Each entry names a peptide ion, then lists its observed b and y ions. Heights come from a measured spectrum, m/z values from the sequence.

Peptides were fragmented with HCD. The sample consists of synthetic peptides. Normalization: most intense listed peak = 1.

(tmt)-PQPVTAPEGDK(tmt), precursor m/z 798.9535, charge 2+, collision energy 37
327.223 / 0.050 "b1"
376.276 / 0.900 "y1"
455.282 / 1.000 "b2"
491.303 / 0.050 "y2"
548.324 / 0.300 "y3"
552.334 / 0.070 "b3"
651.403 / 0.250 "b4"
677.367 / 0.040 "y4"
752.450 / 0.290 "b5"
774.419 / 0.810 "y5"
823.488 / 0.310 "b6"
845.457 / 0.240 "y6"
946.504 / 0.250 "y7"
1045.573 / 0.050 "y8"
1049.583 / 0.060 "b8"
1142.625 / 0.390 "y9"
1221.631 / 0.140 "b10"
1270.684 / 0.020 "y10"

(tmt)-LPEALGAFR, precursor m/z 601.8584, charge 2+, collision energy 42
175.119 / 0.660 "y1"
322.187 / 0.070 "y2"
343.254 / 0.720 "b1"
393.224 / 0.050 "y3"
430.735 / 0.010 "y8++"
440.307 / 0.020 "b2"
450.246 / 0.140 "y4"
563.330 / 0.090 "y5"
569.350 / 0.230 "b3"
634.367 / 0.410 "y6"
640.387 / 0.350 "b4"
753.471 / 0.080 "b5"
763.410 / 0.090 "y7"
810.492 / 0.230 "b6"
860.462 / 1.000 "y8"
881.529 / 0.100 "b7"

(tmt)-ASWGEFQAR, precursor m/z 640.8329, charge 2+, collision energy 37
175.119 / 0.550 "y1"
246.156 / 0.080 "y2"
301.207 / 0.320 "b1"
374.215 / 0.040 "y3"
388.239 / 0.240 "b2"
521.283 / 0.350 "y4"
574.319 / 0.150 "b3"
631.340 / 0.270 "b4"
650.326 / 0.030 "y5"
707.347 / 0.190 "y6"
760.383 / 1.000 "b5"
893.426 / 0.210 "y7"
907.451 / 0.310 "b6"
980.458 / 0.440 "y8"
1035.510 / 0.210 "b7"

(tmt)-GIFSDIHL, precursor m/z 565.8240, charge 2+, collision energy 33
269.161 / 0.490 "y2"
287.192 / 0.020 "b1"
382.245 / 0.160 "y3"
400.276 / 0.060 "b2"
500.277 / 0.200 "b7++"
547.344 / 0.040 "b3"
634.376 / 0.020 "b4"
731.372 / 0.020 "y6"
749.403 / 1.000 "b5"
862.487 / 0.520 "b6"

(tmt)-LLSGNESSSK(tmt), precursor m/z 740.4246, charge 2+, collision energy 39
343.254 / 1.000 "b1"
376.276 / 0.300 "y1"
456.338 / 0.480 "b2"
463.308 / 0.230 "y2"
543.370 / 0.220 "b3"
550.340 / 0.190 "y3"
600.392 / 0.080 "b4"
637.372 / 0.290 "y4"
714.435 / 0.130 "b5"
766.414 / 0.110 "y5"
843.477 / 0.170 "b6"
880.457 / 0.060 "y6"
930.509 / 0.080 "b7"
937.479 / 0.170 "y7"
1017.541 / 0.050 "b8"
1024.511 / 0.310 "y8"
1104.573 / 0.040 "b9"
1137.595 / 0.260 "y9"

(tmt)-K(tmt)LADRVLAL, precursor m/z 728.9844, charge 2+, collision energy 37
132.102 / 0.030 "y1"
203.139 / 0.070 "y2"
443.792 / 0.280 "b4++"
521.842 / 0.550 "b5++"
571.393 / 1.000 "y5"
587.428 / 0.200 "b1"
627.919 / 0.460 "b7++"
663.437 / 0.470 "b8++"
686.420 / 0.040 "y6"
700.512 / 0.050 "b2"
757.457 / 0.110 "y7"
771.549 / 0.050 "b3"
870.541 / 0.150 "y8"
886.576 / 0.470 "b4"
1141.746 / 0.020 "b6"

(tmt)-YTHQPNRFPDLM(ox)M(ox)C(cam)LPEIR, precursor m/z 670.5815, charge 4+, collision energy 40
175.119 / 0.320 "y1"
257.653 / 0.070 "y4++"
288.203 / 0.550 "y2"
316.174 / 0.080 "b3++"
376.203 / 0.020 "b7+++"
380.203 / 0.220 "b4++"
393.234 / 0.170 "b1"
417.246 / 0.070 "y3"
494.281 / 0.310 "b2"
495.919 / 0.180 "b10+++"
514.298 / 0.800 "y4"
533.614 / 0.040 "b11+++"
563.801 / 0.060 "b7++"
582.626 / 0.020 "b12+++"
627.382 / 0.220 "y5"
631.340 / 0.360 "b3"
637.336 / 0.040 "b8++"
685.862 / 0.020 "b9++"
743.375 / 1.000 "b10++"
759.399 / 0.150 "b4"
787.413 / 0.250 "y6"
799.917 / 0.240 "b11++"
855.412 / 0.030 "y13++"
873.435 / 0.110 "b12++"
934.448 / 0.040 "y7"

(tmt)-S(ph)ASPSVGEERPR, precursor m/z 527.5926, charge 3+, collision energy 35
175.119 / 0.210 "y1"
214.640 / 0.550 "y3++"
272.172 / 0.340 "y2"
279.161 / 1.000 "y4++"
343.683 / 0.050 "y5++"
372.193 / 0.200 "y6++"
397.169 / 0.170 "b1"
421.728 / 0.150 "y7++"
428.273 / 0.070 "y3"
465.244 / 0.050 "y8++"
468.206 / 0.030 "b2"
513.770 / 0.630 "y9++"
555.238 / 0.260 "b3"
557.286 / 0.240 "y10++"
592.805 / 0.340 "y11++"
686.358 / 0.050 "y5"
703.829 / 0.060 "b11++"
739.323 / 0.140 "b5"
743.379 / 0.260 "y6"
842.448 / 0.040 "y7"
929.480 / 0.030 "y8"
1024.455 / 0.050 "b8"
1026.533 / 0.030 "y9"
1153.498 / 0.020 "b9"

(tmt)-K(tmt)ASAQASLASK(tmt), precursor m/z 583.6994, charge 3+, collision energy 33
294.218 / 0.020 "b1++"
329.736 / 0.040 "b2++"
373.252 / 0.150 "b3++"
376.276 / 0.140 "y1"
408.771 / 0.180 "b4++"
463.308 / 0.440 "y2"
472.800 / 0.710 "b5++"
508.319 / 0.460 "b6++"
534.345 / 0.620 "y3"
551.835 / 1.000 "b7++"
608.377 / 0.390 "b8++"
643.895 / 0.320 "b9++"
647.429 / 0.260 "y4"
687.411 / 0.030 "b10++"
734.461 / 0.390 "y5"
745.497 / 0.020 "b3"
805.498 / 0.180 "y6"
944.593 / 0.040 "b5"
1015.630 / 0.030 "b6"

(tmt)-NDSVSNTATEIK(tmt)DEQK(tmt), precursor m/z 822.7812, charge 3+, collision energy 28
344.213 / 0.273 "b1"
376.276 / 0.455 "y1"
459.240 / 1.000 "b2"
504.334 / 0.364 "y2"
546.272 / 0.364 "b3"
553.335 / 0.182 "y5++"
609.877 / 0.455 "y6++"
633.377 / 0.727 "y3"
645.341 / 0.455 "b4"
674.398 / 0.091 "y7++"
724.922 / 0.182 "y8++"
732.373 / 0.182 "b5"
748.404 / 0.455 "y4"
760.440 / 0.091 "y9++"
810.964 / 0.091 "y10++"
846.415 / 0.273 "b6"
859.970 / 0.273 "b12++"
867.986 / 0.091 "y11++"
911.502 / 0.364 "y12++"
917.483 / 0.545 "b13++"
947.463 / 0.182 "b7"
961.036 / 0.091 "y13++"
982.005 / 0.182 "b14++"
1004.552 / 0.455 "y14++"
1018.500 / 0.182 "b8"
1046.034 / 0.091 "b15++"
1062.065 / 0.091 "y15++"
1105.662 / 0.273 "y5"
1218.746 / 0.091 "y6"
1248.591 / 0.273 "b10"
1361.675 / 0.091 "b11"
1448.836 / 0.091 "y8"

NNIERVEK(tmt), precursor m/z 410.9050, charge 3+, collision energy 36
229.093 / 0.110 "b2"
376.276 / 0.560 "y1"
380.748 / 0.490 "y4++"
445.269 / 1.000 "y5++"
501.811 / 0.470 "y6++"
505.318 / 0.350 "y2"
558.832 / 0.240 "y7++"
604.387 / 0.210 "y3"